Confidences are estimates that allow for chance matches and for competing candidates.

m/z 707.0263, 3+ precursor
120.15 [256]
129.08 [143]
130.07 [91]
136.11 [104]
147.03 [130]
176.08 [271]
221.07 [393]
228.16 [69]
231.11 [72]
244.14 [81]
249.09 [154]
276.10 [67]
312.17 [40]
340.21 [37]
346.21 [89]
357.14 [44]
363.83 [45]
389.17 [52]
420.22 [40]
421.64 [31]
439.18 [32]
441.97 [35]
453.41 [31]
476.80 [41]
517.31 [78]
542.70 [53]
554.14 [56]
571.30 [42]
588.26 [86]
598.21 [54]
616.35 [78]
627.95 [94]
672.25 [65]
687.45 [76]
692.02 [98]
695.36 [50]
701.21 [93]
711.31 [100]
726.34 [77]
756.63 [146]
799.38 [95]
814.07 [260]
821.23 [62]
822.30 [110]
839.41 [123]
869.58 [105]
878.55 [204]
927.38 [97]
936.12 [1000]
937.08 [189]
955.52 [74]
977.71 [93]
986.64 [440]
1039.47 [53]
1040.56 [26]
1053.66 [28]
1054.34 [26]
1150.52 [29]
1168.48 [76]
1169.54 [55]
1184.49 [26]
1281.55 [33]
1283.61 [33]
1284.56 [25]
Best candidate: FTDEDEQGLRQLVAQLEK
Estimated probability: 99%
Formula: C91H147N25O33
Theoretical neutral mass: 2118.0593 Da
Precursor mass error: -1.1 ppm
Intensity explained: 59%
Bonds covered: 13 of 17
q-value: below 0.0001
Measured neutral mass: 2118.057 Da
Identified fragments:
- 936.12: y16++
- 986.64: y17++
- 221.07: a2
- 814.07: y14++
- 120.15: imm(F)
- 878.55: y15++
- 249.09: b2
- 756.63: y13++
- 129.08: y1-H2O
- 147.03: y1
- 869.58: y15-H2O++
- 692.02: y12++
- 627.95: y11++
- 701.21: prec-H2O+++
- 346.21: b3-H2O
- 588.26: y5
- 517.31: y4
- 687.45: y6
- 231.11: b2-H2O
- 276.10: y2
- 389.17: y3
- 571.30: y5-NH3

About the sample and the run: Digested with trypsin. Mass spectrometer Orbitrap Fusion, fragmentation HCD. Fragment masses are of low resolution, good to about 0.5 m/z.